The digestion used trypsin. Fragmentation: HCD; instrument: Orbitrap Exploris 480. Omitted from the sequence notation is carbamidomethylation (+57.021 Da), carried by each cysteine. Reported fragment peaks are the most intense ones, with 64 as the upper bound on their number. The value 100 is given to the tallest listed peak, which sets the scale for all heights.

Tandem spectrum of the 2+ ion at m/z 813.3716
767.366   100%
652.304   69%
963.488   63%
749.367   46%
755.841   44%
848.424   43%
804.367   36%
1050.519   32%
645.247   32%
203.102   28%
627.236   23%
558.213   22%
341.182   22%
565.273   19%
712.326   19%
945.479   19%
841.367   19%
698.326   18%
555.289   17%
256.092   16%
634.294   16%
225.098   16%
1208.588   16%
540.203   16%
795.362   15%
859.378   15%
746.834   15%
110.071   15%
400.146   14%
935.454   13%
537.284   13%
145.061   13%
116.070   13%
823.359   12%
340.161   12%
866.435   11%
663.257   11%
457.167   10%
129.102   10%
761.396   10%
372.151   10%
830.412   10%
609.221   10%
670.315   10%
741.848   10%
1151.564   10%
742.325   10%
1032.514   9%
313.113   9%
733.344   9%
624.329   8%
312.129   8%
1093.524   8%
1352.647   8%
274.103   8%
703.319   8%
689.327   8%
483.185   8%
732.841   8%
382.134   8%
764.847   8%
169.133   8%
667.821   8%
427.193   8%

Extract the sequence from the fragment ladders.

Neutral mass 1624.729 Da (precursor m/z 813.3716, 2+).

The y ladder begins at 19.018 (water plus a proton) and is read from the C-terminus:
y1 116.070: +97.052 = P
y2 203.102: +87.032 = S
y3 340.161: +137.059 = H
y4 427.193: +87.032 = S
y5 555.289: +128.096 = K
y6 670.315: +115.026 = D
y7 767.366: +97.051 = P
y8 866.435: +99.069 = V
y9 963.488: +97.053 = P
y10 1050.519: +87.031 = S
y11 1151.564: +101.045 = T
y12 1208.588: +57.024 = G
y14 1352.647: +144.059 = a gap consistent with G + S
From the last y ion to the whole peptide (MH+): 273.09 = a gap (residues unknown)

Here is the b series, read from the N-terminus and starting from a proton (1.007):
b2 145.061: +144.054 = a gap consistent with G + S
b3 274.103: +129.042 = E
b(n) 663.257: +389.154 = a gap (residues unknown)
b(n) 859.378: +196.121 = a gap consistent with P + V

These steps get as far as [gap 144.054]E[gap 144.059]GTSPVPDKSHSP, leaving the gaps open.

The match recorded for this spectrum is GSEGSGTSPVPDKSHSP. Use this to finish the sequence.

The gap of 144.054 is GS, calculated 144.053.
The gap of 144.059 is GS, calculated 144.053.
Peptide mass: 1624.733 Da (calculated).

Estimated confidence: 0.99
Fragment ions:
110.07  imm(H)
116.07  y1
145.06  b2
203.10  y2
225.10  internal SH
256.09  b3-H2O
274.10  b3
312.13  internal SHS
313.11  b4-H2O
340.16  y3
341.18  internal PDK
400.15  b5-H2O
427.19  y4
457.17  b6-H2O
555.29  y5
558.21  b7-H2O
565.27  internal PDKSH
645.25  b8-H2O
652.30  y6-H2O
663.26  b8
667.82  y14-H2O++
670.32  y6
703.32  b15-H2O++
712.33  b15++
746.83  b16-H2O++
755.84  b16++
767.37  y7
804.37  precursor-H2O++
841.37  b10-H2O
848.42  y8-H2O
859.38  b10
866.44  y8
945.48  y9-H2O
963.49  y9
1032.51  y10-H2O
1050.52  y10
1151.56  y11
1208.59  y12
1352.65  y14